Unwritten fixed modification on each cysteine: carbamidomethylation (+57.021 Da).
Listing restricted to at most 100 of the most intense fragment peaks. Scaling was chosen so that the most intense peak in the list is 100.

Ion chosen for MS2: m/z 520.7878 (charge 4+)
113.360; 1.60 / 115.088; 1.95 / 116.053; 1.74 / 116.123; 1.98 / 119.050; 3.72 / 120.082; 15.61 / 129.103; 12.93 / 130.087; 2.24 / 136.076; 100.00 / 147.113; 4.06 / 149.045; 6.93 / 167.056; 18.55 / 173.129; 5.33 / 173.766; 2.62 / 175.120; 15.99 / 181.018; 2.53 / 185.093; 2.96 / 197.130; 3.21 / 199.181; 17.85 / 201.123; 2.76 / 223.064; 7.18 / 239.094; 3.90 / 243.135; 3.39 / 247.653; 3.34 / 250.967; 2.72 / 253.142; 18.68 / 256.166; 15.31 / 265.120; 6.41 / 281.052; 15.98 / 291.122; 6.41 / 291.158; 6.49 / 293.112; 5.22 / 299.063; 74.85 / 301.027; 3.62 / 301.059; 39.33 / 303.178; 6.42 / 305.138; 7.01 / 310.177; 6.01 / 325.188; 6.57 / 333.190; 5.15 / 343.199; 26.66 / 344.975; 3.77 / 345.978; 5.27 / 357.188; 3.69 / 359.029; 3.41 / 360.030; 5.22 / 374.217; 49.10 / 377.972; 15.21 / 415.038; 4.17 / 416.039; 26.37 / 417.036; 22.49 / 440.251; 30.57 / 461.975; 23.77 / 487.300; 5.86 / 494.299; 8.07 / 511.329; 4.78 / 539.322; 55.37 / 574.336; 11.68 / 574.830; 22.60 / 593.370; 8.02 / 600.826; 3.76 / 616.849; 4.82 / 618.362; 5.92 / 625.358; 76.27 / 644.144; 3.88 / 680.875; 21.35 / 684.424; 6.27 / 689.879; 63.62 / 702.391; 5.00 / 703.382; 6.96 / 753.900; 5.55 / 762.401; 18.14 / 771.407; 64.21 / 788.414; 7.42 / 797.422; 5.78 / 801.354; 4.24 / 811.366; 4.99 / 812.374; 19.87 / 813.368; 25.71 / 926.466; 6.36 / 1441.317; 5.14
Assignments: 175.120 (y1 +R); 303.178 (y2 +Q); 374.217 (y3 +A); 487.300 (y4 +L); 574.336 (y5 +S); 574.830 (y10^2+); 625.358 (y11^2+ +T); 689.879 (y12^2+ +E); 771.407 (y13^2+ +Y); 343.199 (b3 +KVD); 440.251 (b4 +P); 539.322 (b5 +V); 702.391 (b6 +Y); 703.382 (b12^2+); 753.900 (b13^2+ +T); 797.422 (b14^2+ +S); 357.188 (y3-17); 616.849 (y11-17^2+); 680.875 (y12-18^2+); 762.401 (y13-18^2+); 325.188 (b3-18); 788.414 (b14-18^2+); 511.329 (a5); 173.129 (internal SL-28); 197.130 (internal PV); 201.123 (internal SL); 265.120 (internal YE-28); 293.112 (internal YE); 120.082 (immonium F); 136.076 (immonium Y)
Candidate sequences:
- KVDPVYETLRFGTSLAQR [99%]
Monoisotopic mass: 2079.1113 Da
Precursor mass error: +5.2 ppm
Matched intensity: 56%
Bonds covered: 12 of 17

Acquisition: Sample origin: Homo sapiens. Peptides were fragmented with HCD.